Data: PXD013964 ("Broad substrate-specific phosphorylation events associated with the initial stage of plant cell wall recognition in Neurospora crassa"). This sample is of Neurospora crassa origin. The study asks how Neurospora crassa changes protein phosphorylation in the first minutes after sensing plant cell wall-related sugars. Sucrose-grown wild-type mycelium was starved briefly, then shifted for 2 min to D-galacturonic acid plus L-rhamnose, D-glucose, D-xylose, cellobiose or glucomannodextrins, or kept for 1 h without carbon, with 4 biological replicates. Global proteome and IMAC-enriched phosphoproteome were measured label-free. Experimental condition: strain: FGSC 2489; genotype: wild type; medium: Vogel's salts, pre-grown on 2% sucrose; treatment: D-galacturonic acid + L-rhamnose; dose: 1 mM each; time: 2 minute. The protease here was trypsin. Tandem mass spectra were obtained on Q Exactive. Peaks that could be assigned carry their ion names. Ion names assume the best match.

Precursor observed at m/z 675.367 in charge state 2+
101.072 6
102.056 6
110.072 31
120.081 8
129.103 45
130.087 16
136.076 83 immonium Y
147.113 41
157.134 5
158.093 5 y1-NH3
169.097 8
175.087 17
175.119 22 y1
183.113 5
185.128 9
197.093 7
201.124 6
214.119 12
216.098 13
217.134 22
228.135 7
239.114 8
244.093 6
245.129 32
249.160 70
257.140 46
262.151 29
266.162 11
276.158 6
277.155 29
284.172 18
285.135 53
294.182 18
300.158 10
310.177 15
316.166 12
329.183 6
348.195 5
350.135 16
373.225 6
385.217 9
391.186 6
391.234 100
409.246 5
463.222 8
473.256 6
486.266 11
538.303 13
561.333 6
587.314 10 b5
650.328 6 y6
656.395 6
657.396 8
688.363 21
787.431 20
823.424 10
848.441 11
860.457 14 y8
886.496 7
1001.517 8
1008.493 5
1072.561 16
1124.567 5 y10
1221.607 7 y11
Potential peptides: {"KPYTPIPGSYAR": 0.90}
Elemental formula: C63H96N16O17; Calculated monoisotopic mass: 1348.7139 Da; Share of listed intensity explained: 14%; Bond coverage: 6 of 11; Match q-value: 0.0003; Protein match: Complex I intermediate-associated protein 30, mitochondrial (cia30, O42636); Position in protein: 91-102; Neutral mass: 1348.719 Da